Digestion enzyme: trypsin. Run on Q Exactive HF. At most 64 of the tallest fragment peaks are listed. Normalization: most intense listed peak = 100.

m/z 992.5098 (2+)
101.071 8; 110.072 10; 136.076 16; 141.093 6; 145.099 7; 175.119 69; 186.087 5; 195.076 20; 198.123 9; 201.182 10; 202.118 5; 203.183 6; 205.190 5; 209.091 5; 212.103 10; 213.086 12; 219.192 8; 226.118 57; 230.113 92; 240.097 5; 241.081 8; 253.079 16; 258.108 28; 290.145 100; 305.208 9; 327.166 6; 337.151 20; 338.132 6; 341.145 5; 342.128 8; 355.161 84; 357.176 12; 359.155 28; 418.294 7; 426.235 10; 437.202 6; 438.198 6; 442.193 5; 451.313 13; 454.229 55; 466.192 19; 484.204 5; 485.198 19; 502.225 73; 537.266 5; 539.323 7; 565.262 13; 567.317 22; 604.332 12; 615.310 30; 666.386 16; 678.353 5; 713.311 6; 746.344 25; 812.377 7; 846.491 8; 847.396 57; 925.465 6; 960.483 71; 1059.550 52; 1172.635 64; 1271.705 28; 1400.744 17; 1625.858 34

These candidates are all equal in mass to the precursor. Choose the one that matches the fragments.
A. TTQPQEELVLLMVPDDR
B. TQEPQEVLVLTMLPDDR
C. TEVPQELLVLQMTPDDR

Answer: B
Matched b and y fragment ions: 3 for A, 17 for B and 3 for C.

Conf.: 0.99
Assigned peaks: y1 175.119; y2 290.145; y4 502.225; y5 615.310; y6 746.344; y7 847.396; y8 960.483; y9 1059.550; y10 1172.635; y11 1271.705; y12 1400.744; y14 1625.858; b2 230.113; b3 359.155; b6 713.311; b7 812.377; b8 925.465; y4-NH3 485.198; b2-H2O 212.103; b2-NH3 213.086; b3-H2O 341.145; b3-NH3 342.128; b4-H2O 438.198; a2 202.118; internal-PQ-CO 198.123; internal-PQ 226.118; internal-QE-H2O 240.097; internal-QE 258.108; internal-QEP-H2O 337.151; internal-QEP 355.161; internal-QEV 357.176; internal-PQEV 454.229; internal-EPQE 484.204; internal-PQEVL 567.317; internal-PQEVLV 666.386; Imm-Q 101.071